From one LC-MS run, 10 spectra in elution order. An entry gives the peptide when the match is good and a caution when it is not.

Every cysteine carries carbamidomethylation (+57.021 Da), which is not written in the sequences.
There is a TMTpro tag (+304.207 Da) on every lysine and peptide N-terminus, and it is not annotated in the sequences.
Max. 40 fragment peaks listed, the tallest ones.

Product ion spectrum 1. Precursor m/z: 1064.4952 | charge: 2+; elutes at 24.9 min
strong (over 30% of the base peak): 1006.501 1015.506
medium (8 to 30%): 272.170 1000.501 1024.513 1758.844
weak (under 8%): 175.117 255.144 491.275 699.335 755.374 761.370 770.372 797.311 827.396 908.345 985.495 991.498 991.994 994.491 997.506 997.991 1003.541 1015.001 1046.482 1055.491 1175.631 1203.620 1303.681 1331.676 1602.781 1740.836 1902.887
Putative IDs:
- ADREVQAEQPSSSS[Phospho]PR: medium, 80%
- ADREVQAEQPSSS[Phospho]SPR: very low, 5%
The peaks do not settle the modification site.
Peak labels (first sequence): 175.117 = y(1); 255.144 = y(2)-NH3; 272.170 = y(2); 491.275 = b(2); 699.335 = y(7)-H3PO4; 770.372 = y(14)-H3PO4^2; 797.311 = y(7); 827.396 = y(8)-H3PO4; 908.345 = y(8)-NH3; 1003.541 = b(6); 1015.506 = parent-H3PO4^2; 1055.491 = parent-H2O^2; 1175.631 = a(8); 1203.620 = b(8); 1303.681 = a(9); 1331.676 = b(9); 1602.781 = b(12); 1758.844 = b(14)-H3PO4

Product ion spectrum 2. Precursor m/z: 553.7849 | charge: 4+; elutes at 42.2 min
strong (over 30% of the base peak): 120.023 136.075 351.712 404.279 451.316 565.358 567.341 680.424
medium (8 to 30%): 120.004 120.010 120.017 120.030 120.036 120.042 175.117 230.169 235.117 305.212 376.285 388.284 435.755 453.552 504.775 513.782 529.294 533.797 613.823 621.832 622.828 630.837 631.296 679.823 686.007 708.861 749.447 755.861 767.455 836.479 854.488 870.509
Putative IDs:
- VYISSPHSS[Phospho]PAHNK: medium, 65%
- VYISSPHS[Phospho]SPAHNK: very low, 35%
The peaks do not settle the modification site.
Peak labels (first sequence): 136.075 = imm(Y); 235.117 = int. PH; 305.212 = intact tag; 351.712 = y(3)^2; 376.285 = a(1); 404.279 = b(1); 435.755 = y(5)^2; 451.316 = y(1); 453.552 = y(9)^3; 513.782 = y(7)-H3PO4^2; 529.294 = parent-H3PO4^4; 565.358 = y(2); 567.341 = b(2); 622.828 = b(9)-H3PO4^2; 630.837 = y(9)-H3PO4^2; 631.296 = y(8)^2; 679.823 = y(9)^2; 680.424 = b(3); 749.447 = b(4)-H2O; 755.861 = b(11)^2; 767.455 = b(4); 836.479 = b(5)-H2O; 854.488 = b(5); 870.509 = y(5)

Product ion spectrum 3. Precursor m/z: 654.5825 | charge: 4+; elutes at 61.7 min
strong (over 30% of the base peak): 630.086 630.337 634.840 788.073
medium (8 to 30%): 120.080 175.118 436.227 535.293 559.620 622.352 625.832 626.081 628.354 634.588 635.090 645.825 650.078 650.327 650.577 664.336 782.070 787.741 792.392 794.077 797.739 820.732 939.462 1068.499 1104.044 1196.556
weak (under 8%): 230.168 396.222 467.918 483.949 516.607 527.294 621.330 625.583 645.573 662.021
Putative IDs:
- RGSKS[Phospho]SQQEFQEVFNR: very low, 35%
- RGSKSS[Phospho]QQEFQEVFNR: very low, 35%
- RGS[Phospho]KSSQQEFQEVFNR: very low, 25%
The peaks do not settle the modification site.
Peak labels (first sequence): 120.080 = imm(F); 175.118 = y(1); 436.227 = y(3); 516.607 = b(8)^3; 535.293 = y(4); 559.620 = b(9)^3; 630.086 = parent-H3PO4^4; 630.337 = parent-H3PO4^4 13C; 650.078 = parent-H2O^4; 650.327 = parent-NH3^4; 650.577 = parent-NH3^4 13C; 664.336 = y(5); 792.392 = y(6); 939.462 = y(7); 1068.499 = y(8); 1196.556 = y(9)

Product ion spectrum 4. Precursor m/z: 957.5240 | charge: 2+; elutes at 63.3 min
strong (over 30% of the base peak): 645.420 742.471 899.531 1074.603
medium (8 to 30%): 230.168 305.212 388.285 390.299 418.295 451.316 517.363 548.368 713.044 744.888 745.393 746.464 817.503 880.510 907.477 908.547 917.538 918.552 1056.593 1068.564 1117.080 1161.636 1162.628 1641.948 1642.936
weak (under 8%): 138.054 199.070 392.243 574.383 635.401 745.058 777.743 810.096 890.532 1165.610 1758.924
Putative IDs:
- LVGATATSS[Phospho]PPPK: fairly high, 85%
- LVGATATS[Phospho]SPPPK: very low, 10%
The peaks do not settle the modification site.
Peak labels (first sequence): 305.212 = intact tag; 390.299 = a(1); 418.295 = b(1); 451.316 = y(1); 517.363 = b(2); 548.368 = y(2); 574.383 = b(3); 645.420 = b(4); 742.471 = y(4); 746.464 = b(5); 817.503 = b(6); 918.552 = b(7); 1074.603 = b(9)-H3PO4

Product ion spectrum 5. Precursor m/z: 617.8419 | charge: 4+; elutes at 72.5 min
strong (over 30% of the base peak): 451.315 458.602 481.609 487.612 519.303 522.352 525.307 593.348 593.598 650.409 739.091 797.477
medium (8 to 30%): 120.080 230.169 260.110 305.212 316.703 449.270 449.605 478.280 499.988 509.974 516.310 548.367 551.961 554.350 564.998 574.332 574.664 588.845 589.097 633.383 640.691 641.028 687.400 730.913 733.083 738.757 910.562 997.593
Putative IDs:
- TLSKS[Phospho]EHSLFQAK: low, 40%
- T[Phospho]LSKSEHSLFQAK: very low, 30%
- TLS[Phospho]KSEHSLFQAK: very low, 25%
The peaks do not settle the modification site.
Peak labels (first sequence): 120.080 = imm(F); 305.212 = intact tag; 451.315 = y(1); 522.352 = y(2); 554.350 = b(5)-H3PO4^2; 593.348 = parent-H3PO4^4; 593.598 = parent-H3PO4^4 13C; 633.383 = y(3)-NH3; 650.409 = y(3); 687.400 = b(7)-H3PO4^2; 730.913 = b(8)-H3PO4^2; 797.477 = y(4); 910.562 = y(5); 997.593 = y(6)

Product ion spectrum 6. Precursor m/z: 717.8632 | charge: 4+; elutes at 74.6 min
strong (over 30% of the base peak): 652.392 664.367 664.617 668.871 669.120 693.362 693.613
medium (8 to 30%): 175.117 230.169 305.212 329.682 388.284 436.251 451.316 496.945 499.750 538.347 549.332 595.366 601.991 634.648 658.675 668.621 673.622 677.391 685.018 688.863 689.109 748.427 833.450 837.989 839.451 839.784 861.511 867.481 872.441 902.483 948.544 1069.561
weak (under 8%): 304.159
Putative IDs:
- MLQAISPKQS[Phospho]PSSS[Phospho]PTRER: low, 55%
- MLQAISPKQS[Phospho]PS[Phospho]SSPTRER: very low, 20%
- MLQAISPKQS[Phospho]PSS[Phospho]SPTRER: very low, 15%
The peaks do not settle the modification site.
Peak labels (first sequence): 175.117 = y(1); 304.159 = y(2); 305.212 = intact tag; 329.682 = y(5)^2; 436.251 = b(1); 499.750 = y(9)-H3PO4^2; 549.332 = b(2); 677.391 = b(3); 693.362 = parent-H3PO4^4; 693.613 = parent-H3PO4^4 13C; 748.427 = b(4); 837.989 = b(10)-H3PO4^2; 861.511 = b(5); 948.544 = b(6)

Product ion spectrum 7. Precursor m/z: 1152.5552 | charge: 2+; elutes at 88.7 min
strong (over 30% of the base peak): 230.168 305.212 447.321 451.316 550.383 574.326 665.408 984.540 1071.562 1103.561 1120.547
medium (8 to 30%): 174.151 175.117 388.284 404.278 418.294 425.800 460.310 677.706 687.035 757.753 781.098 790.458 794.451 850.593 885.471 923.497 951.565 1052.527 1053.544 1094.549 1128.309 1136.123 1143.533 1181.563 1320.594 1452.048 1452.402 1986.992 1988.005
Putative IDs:
- GLLSDS[Phospho]M[Oxidation]TDVPVDTGVAAR: medium, 75%
- GLLSDSM[Oxidation]T[Phospho]DVPVDTGVAAR: very low, 10%
- GLLS[Phospho]DSM[Oxidation]TDVPVDTGVAAR: very low, 5%
The peaks do not settle the modification site.
Peak labels (first sequence): 175.117 = y(1); 305.212 = intact tag; 447.321 = a(2); 574.326 = y(6); 790.458 = b(5); 885.471 = y(9); 984.540 = y(10); 1103.561 = parent-H3PO4^2; 1120.547 = parent-CH4SO^2

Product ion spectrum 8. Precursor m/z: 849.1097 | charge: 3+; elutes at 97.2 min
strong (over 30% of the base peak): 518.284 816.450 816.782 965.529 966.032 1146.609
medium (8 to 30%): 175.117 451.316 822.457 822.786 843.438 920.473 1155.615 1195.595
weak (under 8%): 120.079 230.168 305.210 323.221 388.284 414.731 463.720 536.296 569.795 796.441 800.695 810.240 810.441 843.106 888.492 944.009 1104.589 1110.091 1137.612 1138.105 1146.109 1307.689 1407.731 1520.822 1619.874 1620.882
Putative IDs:
- SGS[Phospho]PGRVLTTTALSTVSSGVQR: medium, 80%
- S[Phospho]GSPGRVLTTTALSTVSSGVQR: very low, 10%
The peaks do not settle the modification site.
Peak labels (first sequence): 175.117 = y(1); 305.210 = intact tag; 414.731 = b(6)-H3PO4^2; 463.720 = b(6)^2; 518.284 = b(3)-H3PO4; 569.795 = b(8)^2; 810.441 = y(16)^2; 816.450 = parent-H3PO4^3; 816.782 = parent-H3PO4^3 13C; 843.106 = parent-H2O^3; 843.438 = parent-NH3^3; 888.492 = y(17)^2; 920.473 = y(9); 965.529 = y(19)^2; 966.032 = y(19)^2 13C; 1104.589 = y(11); 1407.731 = y(14); 1520.822 = y(15); 1619.874 = y(16); 1620.882 = y(16) 13C

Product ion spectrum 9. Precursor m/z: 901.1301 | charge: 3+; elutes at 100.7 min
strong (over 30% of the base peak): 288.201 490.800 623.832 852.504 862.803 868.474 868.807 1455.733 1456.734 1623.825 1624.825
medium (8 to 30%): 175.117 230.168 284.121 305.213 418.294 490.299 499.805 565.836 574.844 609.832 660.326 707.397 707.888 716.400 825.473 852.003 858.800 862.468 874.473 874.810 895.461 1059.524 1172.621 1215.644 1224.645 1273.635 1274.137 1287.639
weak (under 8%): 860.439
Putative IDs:
- ISS[Phospho]RSGSITQQAIQLES[Phospho]K: very low, 20%
- IS[Phospho]SRSGSITQQAIQLES[Phospho]K: very low, 20%
- ISSRS[Phospho]GSITQQAIQLES[Phospho]K: very low, 20%
- ISSRSGS[Phospho]ITQQAIQLES[Phospho]K: very low, 10%
The peaks do not settle the modification site.
Peak labels (first sequence): 305.213 = intact tag; 418.294 = b(1); 716.400 = b(11)-H3PO4^2; 860.439 = y(4); 868.474 = parent-H3PO4^3; 895.461 = parent-NH3^3; 1059.524 = b(7); 1172.621 = b(8); 1273.635 = b(9); 1624.825 = y(11)-H2O

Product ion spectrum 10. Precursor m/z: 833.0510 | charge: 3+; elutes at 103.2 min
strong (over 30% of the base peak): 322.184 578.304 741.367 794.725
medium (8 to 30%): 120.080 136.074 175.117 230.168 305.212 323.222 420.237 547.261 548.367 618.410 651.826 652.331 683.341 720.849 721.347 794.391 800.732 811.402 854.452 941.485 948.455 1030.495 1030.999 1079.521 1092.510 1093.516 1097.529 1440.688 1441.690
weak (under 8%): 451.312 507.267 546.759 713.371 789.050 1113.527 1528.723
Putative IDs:
- DSAYISSS[Phospho]PLGSHQVFDFR: medium, 80%
- DSAYISS[Phospho]SPLGSHQVFDFR: very low, 15%
The peaks do not settle the modification site.
Peak labels (first sequence): 120.080 = imm(F); 136.074 = imm(Y); 175.117 = y(1); 305.212 = intact tag; 322.184 = y(2); 420.237 = b(1); 507.267 = b(2); 546.759 = y(9)^2; 547.261 = y(9)^2 13C; 578.304 = b(3); 651.826 = y(11)^2; 652.331 = y(11)^2 13C; 683.341 = y(5); 713.371 = a(4); 741.367 = b(4); 811.402 = y(6); 854.452 = b(5); 941.485 = b(6); 948.455 = y(7); 1092.510 = y(9); 1097.529 = b(8)-H3PO4

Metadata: Species in the dataset: Homo sapiens and Bos taurus. The study develops a post-labelling treatment to reverse over-labelling of serine, threonine and tyrosine residues by NHS-ester isobaric (TMT) reagents, aiming to improve identification and quantitation. A BSA/casein digest was treated with methanol, ammonium hydroxide, hydroxylamine or methylamine, and TMTpro-labelled Expi293 human cell peptides were quenched with Tris, hydroxylamine or methylamine, then pooled and phospho-enriched to test compatibility with phosphopeptides. Experimental condition: strain: Expi293; material: cell line tryptic peptides; treatment: pooled quench conditions; extract: phosphopeptide enriched (Zr IMAC); pooled channels: Tris, hydroxylamine, methylamine quench. Digestion of the proteins employed trypsin. Acquired on Orbitrap Ascend with HCD.